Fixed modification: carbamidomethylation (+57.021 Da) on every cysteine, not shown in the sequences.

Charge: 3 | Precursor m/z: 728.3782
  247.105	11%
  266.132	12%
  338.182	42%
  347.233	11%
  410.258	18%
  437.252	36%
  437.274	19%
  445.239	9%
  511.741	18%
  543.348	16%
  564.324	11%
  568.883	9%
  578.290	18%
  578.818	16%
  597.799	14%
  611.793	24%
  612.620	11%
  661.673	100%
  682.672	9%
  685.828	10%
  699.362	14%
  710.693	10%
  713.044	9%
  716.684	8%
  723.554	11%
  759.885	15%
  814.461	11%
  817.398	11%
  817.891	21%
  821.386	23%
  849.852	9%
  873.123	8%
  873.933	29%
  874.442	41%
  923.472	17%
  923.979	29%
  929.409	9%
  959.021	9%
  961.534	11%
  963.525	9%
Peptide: SLHVLDTFDGHFDGVPVISK 0.90
Modified residues: none
Share of listed intensity explained: 57%
Bond coverage: 10 of 19
Neutral mass: 2182.113 Da
Stretches of unproven order: T7-H11, D13-V15, P16-V17, I18-K20
Peak identities:
  247.105	11% "none"
  266.132	12% "none"
  338.182	42% "b3"
  347.233	11% "y3"
  410.258	18% "none"
  437.252	36% "b4"
  437.274	19% "none"
  445.239	9% "none"
  511.741	18% "none"
  543.348	16% "y5"
  564.324	11% "none"
  568.883	9% "none"
  578.290	18% "none"
  578.818	16% "none"
  597.799	14% "none"
  611.793	24% "b11++"
  612.620	11% "none"
  661.673	100% "y18+++"
  682.672	9% "none"
  685.828	10% "none"
  699.362	14% "y19+++"
  710.693	10% "none"
  713.044	9% "none"
  716.684	8% "none"
  723.554	11% "none"
  759.885	15% "y14++"
  814.461	11% "y8"
  817.398	11% "y15++"
  817.891	21% "none"
  821.386	23% "none"
  849.852	9% "none"
  873.123	8% "none"
  873.933	29% "y16++"
  874.442	41% "y16++ M+1"
  923.472	17% "y17++"
  923.979	29% "y17++ M+1"
  929.409	9% "none"
  959.021	9% "none"
  961.534	11% "y9"
  963.525	9% "none"

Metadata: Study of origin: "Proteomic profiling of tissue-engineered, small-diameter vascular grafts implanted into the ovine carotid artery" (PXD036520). Sample species: Ovis aries. Enzyme: trypsin. Instrument of acquisition: timsTOF Pro.